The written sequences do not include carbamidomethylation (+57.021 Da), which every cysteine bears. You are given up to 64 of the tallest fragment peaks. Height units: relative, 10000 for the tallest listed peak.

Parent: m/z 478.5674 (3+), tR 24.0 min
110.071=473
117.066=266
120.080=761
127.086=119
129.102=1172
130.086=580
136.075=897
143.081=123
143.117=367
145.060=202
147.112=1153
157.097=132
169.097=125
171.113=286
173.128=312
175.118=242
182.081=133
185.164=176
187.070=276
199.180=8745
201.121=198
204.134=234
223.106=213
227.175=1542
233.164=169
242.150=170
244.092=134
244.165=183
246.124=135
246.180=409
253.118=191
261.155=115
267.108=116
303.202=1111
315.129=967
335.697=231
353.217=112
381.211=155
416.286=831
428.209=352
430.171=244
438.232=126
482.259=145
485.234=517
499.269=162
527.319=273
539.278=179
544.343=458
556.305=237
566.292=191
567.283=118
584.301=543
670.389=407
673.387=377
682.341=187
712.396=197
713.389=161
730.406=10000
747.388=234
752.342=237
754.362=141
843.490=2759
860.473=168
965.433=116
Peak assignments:
147.112	y_1 +K
246.180	y_2 +V
747.388	y_7
860.473	y_8 +I
499.269	y_9^2+ +H
145.060	b_2 +GS
129.102	y_1-18
130.086	y_1-17
117.066	a_2
110.071	imm H
136.075	imm Y
Top hit: GSYEHISEGDLVK
Probability correct: 90%
PTMs: none | Calculated monoisotopic mass: 1432.6834 Da | Precursor error: -2.1 ppm | Backbone bonds with an ion: 6 of 12 | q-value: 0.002 | Measured neutral mass: 1432.680 Da | Residues the ladder does not order: G1-S2, Y3-E4, S7-L11

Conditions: Recorded for this sample: organism: human gut metagenome; material: feces (ex vivo cultured gut microbiota). Enzyme used for proteolysis: trypsin. Fragmentation by HCD; spectra measured on Orbitrap Exploris 480.